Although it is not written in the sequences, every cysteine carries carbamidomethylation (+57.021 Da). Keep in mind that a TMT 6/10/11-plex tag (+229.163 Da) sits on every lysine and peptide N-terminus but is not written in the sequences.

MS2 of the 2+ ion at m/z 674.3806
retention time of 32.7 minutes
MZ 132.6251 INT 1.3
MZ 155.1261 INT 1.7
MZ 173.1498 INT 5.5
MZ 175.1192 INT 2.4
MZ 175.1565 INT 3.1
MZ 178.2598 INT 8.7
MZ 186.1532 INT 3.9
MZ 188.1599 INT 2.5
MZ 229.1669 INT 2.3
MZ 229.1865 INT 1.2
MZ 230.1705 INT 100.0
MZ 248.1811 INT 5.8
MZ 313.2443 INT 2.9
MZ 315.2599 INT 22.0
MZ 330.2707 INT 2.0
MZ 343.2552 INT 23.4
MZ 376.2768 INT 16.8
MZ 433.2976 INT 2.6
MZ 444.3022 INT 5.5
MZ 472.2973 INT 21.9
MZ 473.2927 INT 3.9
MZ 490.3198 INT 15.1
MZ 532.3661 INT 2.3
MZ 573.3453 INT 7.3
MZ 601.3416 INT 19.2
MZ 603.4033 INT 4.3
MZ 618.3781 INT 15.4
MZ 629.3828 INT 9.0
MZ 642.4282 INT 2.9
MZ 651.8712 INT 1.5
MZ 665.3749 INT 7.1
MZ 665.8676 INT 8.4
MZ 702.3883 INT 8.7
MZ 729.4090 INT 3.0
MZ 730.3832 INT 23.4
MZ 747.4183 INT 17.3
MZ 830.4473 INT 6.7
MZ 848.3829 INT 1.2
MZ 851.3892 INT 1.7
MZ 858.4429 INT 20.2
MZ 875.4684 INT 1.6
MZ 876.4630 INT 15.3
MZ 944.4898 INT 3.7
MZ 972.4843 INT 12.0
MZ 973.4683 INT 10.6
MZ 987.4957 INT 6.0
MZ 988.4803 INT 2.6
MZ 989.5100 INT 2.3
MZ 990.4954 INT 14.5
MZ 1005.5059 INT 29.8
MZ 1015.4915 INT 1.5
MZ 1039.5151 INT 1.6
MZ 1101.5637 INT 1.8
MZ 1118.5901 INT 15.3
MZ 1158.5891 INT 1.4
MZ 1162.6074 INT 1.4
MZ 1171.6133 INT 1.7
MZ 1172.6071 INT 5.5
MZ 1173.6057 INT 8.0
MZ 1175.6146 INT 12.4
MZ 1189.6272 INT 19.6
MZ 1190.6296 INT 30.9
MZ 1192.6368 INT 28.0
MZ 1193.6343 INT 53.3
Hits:
  IEEEQNK: 0.99
Modified residues: only the fixed ones; Calculated monoisotopic mass: 1346.7447 Da; Mass error: +1.4 ppm; Explained intensity: 60%; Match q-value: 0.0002; Neutral mass: 1346.747 Da; Order not shown by the fragments: none
Peak annotations: {"230.1705": "cleaved tag", "315.2599": "a1", "343.2552": "b1", "376.2768": "y1", "444.3022": "a2", "472.2973": "b2", "473.2927": "y2-NH3", "490.3198": "y2", "573.3453": "a3", "601.3416": "b3", "618.3781": "y3", "665.3749": "precursor-H2O²⁺", "665.8676": "precursor-NH3²⁺", "702.3883": "a4", "729.4090": "y4-H2O", "730.3832": "b4", "747.4183": "y4", "830.4473": "a5", "858.4429": "b5", "876.4630": "y5", "944.4898": "a6", "972.4843": "b6", "987.4957": "y6-H2O", "988.4803": "y6-NH3", "1005.5059": "y6"}

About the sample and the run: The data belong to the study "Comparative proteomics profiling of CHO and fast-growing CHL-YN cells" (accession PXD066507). The sample was prepared from Cricetulus griseus. The sample: tmt channels: CHO-K1-IgG cells, CHL-YN-IgG cells, lung tissue (triplicates); fraction: 24. Digestion was done with trypsin. Fragment spectra were generated by HCD and measured on Orbitrap Fusion Lumos.